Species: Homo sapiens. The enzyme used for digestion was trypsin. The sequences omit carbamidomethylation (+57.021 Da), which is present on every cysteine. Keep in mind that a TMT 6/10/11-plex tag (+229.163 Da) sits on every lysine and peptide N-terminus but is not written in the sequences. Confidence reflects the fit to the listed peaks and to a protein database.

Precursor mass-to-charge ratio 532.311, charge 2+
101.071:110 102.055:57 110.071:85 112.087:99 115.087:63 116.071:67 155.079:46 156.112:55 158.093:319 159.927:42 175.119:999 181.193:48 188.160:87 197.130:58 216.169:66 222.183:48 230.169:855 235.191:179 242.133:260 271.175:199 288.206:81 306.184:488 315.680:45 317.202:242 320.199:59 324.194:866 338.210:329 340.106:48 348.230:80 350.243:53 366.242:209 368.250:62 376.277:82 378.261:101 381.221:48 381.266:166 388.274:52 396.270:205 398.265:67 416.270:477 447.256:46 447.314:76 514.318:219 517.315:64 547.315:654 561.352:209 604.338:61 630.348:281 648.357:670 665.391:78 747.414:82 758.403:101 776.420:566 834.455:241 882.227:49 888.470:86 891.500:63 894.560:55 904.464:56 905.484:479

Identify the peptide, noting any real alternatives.
SVMTQLR
How sure: high, 95%

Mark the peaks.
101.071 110 imm Q
102.055 57 unknown
110.071 85 unknown
112.087 99 imm R-NH3
115.087 63 unknown
116.071 67 unknown
155.079 46 unknown
156.112 55 unknown
158.093 319 y1-NH3
159.927 42 unknown
175.119 999 y1
181.193 48 unknown
188.160 87 unknown
197.130 58 unknown
216.169 66 unknown
222.183 48 unknown
230.169 855 cleaved tag
235.191 179 unknown
242.133 260 unknown
271.175 199 y2-NH3
288.206 81 y2
306.184 488 unknown
315.680 45 unknown
317.202 242 b1
320.199 59 unknown
324.194 866 unknown
338.210 329 unknown
340.106 48 unknown
348.230 80 unknown
350.243 53 unknown
366.242 209 unknown
368.250 62 unknown
376.277 82 unknown
378.261 101 unknown
381.221 48 unknown
381.266 166 unknown
388.274 52 a2
396.270 205 unknown
398.265 67 b2-H2O
416.270 477 b2
447.256 46 unknown
447.314 76 unknown
514.318 219 unknown
517.315 64 y4
547.315 654 b3
561.352 209 unknown
604.338 61 unknown
630.348 281 b4-H2O
648.357 670 b4
665.391 78 unknown
747.414 82 y6
758.403 101 b5-H2O
776.420 566 b5
834.455 241 unknown
882.227 49 unknown
888.470 86 unknown
891.500 63 unknown
894.560 55 unknown
904.464 56 unknown
905.484 479 unknown

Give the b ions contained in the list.
b1, b2, b3, b4 and b5.

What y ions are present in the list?
y1, y2, y4 and y6.